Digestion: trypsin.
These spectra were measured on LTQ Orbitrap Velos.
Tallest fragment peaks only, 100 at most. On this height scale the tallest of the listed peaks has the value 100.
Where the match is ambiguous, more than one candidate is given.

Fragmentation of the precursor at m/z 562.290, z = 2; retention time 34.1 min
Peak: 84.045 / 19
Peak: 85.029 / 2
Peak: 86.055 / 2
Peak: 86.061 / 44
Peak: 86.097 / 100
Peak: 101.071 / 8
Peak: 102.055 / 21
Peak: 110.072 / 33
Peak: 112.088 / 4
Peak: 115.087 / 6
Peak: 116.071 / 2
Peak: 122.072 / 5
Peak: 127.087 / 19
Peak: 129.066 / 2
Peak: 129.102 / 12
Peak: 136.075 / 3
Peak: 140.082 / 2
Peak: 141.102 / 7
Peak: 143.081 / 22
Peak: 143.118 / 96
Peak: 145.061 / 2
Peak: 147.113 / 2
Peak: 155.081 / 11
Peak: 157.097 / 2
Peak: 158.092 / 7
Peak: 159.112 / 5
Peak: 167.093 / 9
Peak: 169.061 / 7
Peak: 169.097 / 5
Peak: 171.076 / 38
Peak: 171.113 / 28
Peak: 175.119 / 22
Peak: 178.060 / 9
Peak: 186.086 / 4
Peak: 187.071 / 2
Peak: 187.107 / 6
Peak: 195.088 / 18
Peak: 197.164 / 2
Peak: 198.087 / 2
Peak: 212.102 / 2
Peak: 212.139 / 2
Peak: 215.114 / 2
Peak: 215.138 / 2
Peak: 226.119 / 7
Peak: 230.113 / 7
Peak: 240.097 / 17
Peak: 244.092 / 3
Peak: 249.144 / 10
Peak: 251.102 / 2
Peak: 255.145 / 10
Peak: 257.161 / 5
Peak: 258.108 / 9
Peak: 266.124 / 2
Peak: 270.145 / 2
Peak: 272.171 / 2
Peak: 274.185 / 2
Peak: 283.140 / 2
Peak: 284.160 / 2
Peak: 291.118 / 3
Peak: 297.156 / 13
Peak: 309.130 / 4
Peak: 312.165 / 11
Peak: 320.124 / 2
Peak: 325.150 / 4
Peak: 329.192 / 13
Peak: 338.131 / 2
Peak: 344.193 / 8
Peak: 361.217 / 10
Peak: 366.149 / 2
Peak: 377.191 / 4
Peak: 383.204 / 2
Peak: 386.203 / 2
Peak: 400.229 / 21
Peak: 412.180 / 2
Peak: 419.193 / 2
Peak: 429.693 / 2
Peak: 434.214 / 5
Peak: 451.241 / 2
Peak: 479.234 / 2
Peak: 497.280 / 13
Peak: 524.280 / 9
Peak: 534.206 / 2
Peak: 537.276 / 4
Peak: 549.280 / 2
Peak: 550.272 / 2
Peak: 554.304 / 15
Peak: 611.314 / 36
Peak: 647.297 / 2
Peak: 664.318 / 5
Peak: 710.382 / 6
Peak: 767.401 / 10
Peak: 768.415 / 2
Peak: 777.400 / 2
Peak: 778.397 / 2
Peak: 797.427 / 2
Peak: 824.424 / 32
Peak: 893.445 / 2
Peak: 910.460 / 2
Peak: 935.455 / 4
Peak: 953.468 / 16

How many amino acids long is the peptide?
Number of residues: 11.

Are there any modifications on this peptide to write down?
No reportable modification.

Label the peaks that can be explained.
[(175.119, "y1 +R"), (274.185, "y2 +V"), (361.217, "y3 +S"), (524.280, "y4 +Y"), (611.314, "y5 +S"), (710.382, "y6 +V"), (767.401, "y7 +G"), (824.424, "y8 +G"), (953.468, "y9 +E"), (171.113, "b2 +GL"), (158.092, "y1-NH3"), (257.161, "y2-NH3"), (344.193, "y3-NH3"), (297.156, "y5-H2O²⁺"), (935.455, "y9-H2O"), (143.118, "a2"), (129.102, "int GV-CO"), (157.097, "int GV"), (159.112, "int VS-CO"), (169.061, "int EG-H2O"), (169.097, "int VS-H2O"), (187.071, "int EG"), (187.107, "int VS"), (244.092, "int EGG"), (251.102, "int SY"), (320.124, "int SYS-H2O"), (338.131, "int SYS"), (84.045, "immonium E-H2O"), (86.097, "immonium L/I"), (102.055, "immonium E"), (112.088, "immonium R-NH3"), (136.075, "immonium Y")]

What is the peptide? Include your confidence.
* GLEGGVSYSVR (confidence 99%)

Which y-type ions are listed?
y1, y2, y3, y4, y5, y6, y7, y8 and y9.